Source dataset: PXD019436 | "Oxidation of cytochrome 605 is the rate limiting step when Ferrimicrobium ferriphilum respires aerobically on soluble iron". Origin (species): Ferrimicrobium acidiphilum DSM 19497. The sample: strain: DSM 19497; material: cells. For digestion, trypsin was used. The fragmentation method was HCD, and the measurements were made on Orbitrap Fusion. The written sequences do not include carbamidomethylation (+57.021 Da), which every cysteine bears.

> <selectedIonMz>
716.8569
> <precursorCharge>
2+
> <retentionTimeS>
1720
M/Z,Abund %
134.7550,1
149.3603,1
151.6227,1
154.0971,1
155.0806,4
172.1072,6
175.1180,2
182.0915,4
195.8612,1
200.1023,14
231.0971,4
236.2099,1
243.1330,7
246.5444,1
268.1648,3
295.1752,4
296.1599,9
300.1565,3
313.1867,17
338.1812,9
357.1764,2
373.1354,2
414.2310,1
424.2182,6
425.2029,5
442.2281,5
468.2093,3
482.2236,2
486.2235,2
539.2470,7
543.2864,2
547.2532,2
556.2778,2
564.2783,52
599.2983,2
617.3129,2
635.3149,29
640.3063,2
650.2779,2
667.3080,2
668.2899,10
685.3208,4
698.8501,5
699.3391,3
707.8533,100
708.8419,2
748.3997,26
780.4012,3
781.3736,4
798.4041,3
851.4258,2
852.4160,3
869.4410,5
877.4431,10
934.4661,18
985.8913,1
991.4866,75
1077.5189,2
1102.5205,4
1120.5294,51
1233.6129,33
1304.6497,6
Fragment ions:
- 172.1072: a2
- 175.1180: y1
- 182.0915: b2-H2O
- 200.1023: b2
- 243.1330: int LE
- 295.1752: b3-H2O
- 296.1599: b3-NH3
- 300.1565: int LEG
- 313.1867: b3
- 338.1812: y2
- 357.1764: int LEGG
- 373.1354: int EGGE
- 424.2182: b4-H2O
- 425.2029: b4-NH3
- 442.2281: b4
- 482.2236: b5-NH3
- 539.2470: b6-NH3
- 547.2532: y4-NH3
- 556.2778: b6
- 564.2783: y4
- 617.3129: y11²⁺
- 635.3149: y5
- 667.3080: b7-H2O
- 668.2899: b7-NH3
- 685.3208: b7
- 707.8533: parent-H2O²⁺
- 748.3997: y6
- 780.4012: b8-H2O
- 781.3736: b8-NH3
- 798.4041: b8
- 851.4258: b9-H2O
- 852.4160: b9-NH3
- 869.4410: b9
- 877.4431: y7
- 934.4661: y8
- 991.4866: y9
- 1077.5189: b11-H2O
- 1102.5205: y10-H2O
- 1120.5294: y10
- 1233.6129: y11
- 1304.6497: y12
Suggested sequence: QALEGGELAPEYR
Probability: 0.99
Also possible: none in contention
Modifications: none; Chemical formula: C62H97N17O22; Explained intensity: 93%; Bond coverage: 11 of 12; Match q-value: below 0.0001; Source protein: 30S ribosomal protein S1 (rpsA, A0A0D8FSJ1); Protein positions: 371-383; Taxon: Ferrimicrobium acidiphilum; Order taken from the database: P10-E11